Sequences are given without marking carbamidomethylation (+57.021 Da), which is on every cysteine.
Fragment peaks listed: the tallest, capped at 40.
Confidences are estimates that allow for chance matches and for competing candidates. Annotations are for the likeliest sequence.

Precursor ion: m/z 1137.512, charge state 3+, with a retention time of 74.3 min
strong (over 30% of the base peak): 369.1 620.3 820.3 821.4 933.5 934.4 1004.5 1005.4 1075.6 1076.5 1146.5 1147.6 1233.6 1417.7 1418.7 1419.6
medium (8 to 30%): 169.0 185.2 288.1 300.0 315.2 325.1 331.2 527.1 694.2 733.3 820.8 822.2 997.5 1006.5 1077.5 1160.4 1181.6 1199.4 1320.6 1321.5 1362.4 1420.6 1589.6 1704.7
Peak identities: 300.0 b(3); 331.2 y(3); 527.1 b(10)^2; 620.3 y(5); 733.3 y(6); 820.3 y(7); 933.5 y(8); 934.4 y(8) M+1; 997.5 b(19)^2; 1004.5 y(9); 1005.4 y(9) M+1; 1075.6 y(10); 1146.5 y(11); 1181.6 b(11)-H2O; 1199.4 b(11); 1233.6 y(12); 1320.6 y(13); 1321.5 y(13) M+1; 1362.4 b(12); 1417.7 y(14); 1418.7 y(14) M+1; 1589.6 y(16) or b(15)-H2O; 1704.7 y(17)
Likeliest peptide: SDPVGDLAHCFYSGTVN(deam)GDPSSAAALSLCEGVR
Conf.: good
Elemental formula: C143H220N40O53S2
Calculated mass: 3409.5191 Da
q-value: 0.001
Neutral mass: 3409.514 Da

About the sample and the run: The digesting enzyme was trypsin. Acquired with HCD fragmentation. Expect fragment mass errors of up to 0.5 m/z.